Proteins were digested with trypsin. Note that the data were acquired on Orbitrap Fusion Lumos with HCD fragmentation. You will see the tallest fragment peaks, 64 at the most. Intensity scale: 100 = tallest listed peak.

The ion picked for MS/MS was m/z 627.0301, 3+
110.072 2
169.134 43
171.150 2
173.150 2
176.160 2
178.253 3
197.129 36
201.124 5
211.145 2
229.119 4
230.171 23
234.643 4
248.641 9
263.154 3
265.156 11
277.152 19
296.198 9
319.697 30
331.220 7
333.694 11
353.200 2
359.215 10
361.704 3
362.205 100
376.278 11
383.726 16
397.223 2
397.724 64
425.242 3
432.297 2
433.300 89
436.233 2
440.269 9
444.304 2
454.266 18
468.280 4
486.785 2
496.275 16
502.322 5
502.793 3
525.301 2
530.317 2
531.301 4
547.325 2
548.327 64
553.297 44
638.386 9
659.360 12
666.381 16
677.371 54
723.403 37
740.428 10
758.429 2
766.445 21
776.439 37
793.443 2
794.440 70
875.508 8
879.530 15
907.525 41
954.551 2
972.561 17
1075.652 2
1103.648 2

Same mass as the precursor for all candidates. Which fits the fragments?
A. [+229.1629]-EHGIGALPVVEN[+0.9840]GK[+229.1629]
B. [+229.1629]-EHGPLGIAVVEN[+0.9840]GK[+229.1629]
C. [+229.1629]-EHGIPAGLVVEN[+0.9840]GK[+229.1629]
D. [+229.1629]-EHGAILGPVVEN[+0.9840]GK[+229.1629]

Answer: A

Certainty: very strong
Annotated peaks: b5++ = 362.205, y2+ = 433.300, b6+ = 794.440, b6++ = 397.724, y3+ = 548.327, y4+ = 677.371, b3+ = 553.297, PV-CO internal = 169.134, b7+ = 907.525, y5+ = 776.439, b5+ = 723.403, PV internal = 197.129, whole tag = 230.171, a6+ = 766.445, b3++ = 277.152, b7++ = 454.266, y7+ = 972.561, b4+ = 666.381, b2+ = 496.275, a7+ = 879.530, y4-H2O+ = 659.360, y1+ = 376.278, b4++ = 333.694, b1+ = 359.215, b2++ = 248.641, a4+ = 638.386, PVV internal = 296.198, y6+ = 875.508, a1+ = 331.220, VE-CO internal = 201.124, y3-NH3+ = 531.301, a2+ = 468.280, VE internal = 229.119, b8++ = 502.793, PVVE internal = 425.242, b9+ = 1103.648, LP internal = 211.145, y7-H2O+ = 954.551, y5-H2O+ = 758.429, y3-H2O+ = 530.317, Imm-H = 110.072, y7++ = 486.785, a9+ = 1075.652, b5-H2O++ = 353.200, a3+ = 525.301